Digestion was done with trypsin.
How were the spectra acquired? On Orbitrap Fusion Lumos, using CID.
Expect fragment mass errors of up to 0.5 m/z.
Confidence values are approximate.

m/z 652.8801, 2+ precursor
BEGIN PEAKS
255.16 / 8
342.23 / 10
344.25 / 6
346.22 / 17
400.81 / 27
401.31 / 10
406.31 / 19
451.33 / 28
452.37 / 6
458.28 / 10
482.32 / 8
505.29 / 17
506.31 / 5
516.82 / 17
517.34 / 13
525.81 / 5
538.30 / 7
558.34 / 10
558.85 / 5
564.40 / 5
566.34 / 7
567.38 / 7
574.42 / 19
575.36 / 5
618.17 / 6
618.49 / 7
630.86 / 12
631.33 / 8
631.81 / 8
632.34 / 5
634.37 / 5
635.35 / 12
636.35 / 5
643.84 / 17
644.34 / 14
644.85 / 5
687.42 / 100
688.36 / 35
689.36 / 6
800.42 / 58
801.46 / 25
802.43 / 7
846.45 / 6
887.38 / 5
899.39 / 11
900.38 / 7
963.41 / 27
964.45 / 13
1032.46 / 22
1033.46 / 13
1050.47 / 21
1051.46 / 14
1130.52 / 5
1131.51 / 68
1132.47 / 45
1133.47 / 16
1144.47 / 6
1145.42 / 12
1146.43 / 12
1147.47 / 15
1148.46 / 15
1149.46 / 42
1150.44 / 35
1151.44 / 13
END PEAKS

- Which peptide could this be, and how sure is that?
  (+304.21)-TPAIIYSVH
Match confidence: high, 99%

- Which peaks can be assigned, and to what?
  255.16 is y2, 342.23 is y3, 406.31 is b1, 505.29 is y4, 506.31 is y4 13C, 574.42 is b3, 575.36 is b3 13C, 618.17 is y5, 643.84 is precursor-H2O 2+, 687.42 is b4, 688.36 is b4 13C, 800.42 is b5, 801.46 is b5 13C, 899.39 is y8, 900.38 is y8 13C, 963.41 is b6, 964.45 is b6 13C, 1032.46 is b7-H2O, 1033.46 is b7-H2O 13C, 1050.47 is b7, 1051.46 is b7 13C, 1131.51 is b8-H2O, 1132.47 is b8-H2O 13C, 1149.46 is b8, 1150.44 is b8 13C

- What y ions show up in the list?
  y2, y3, y4, y5 and y8.

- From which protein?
  Sigma intracellular receptor 2 (TMEM97, Q5BJF2), residues 98 to 106.

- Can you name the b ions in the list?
  b1, b3, b4, b5, b6, b7 and b8.

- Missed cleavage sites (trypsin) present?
  It has none.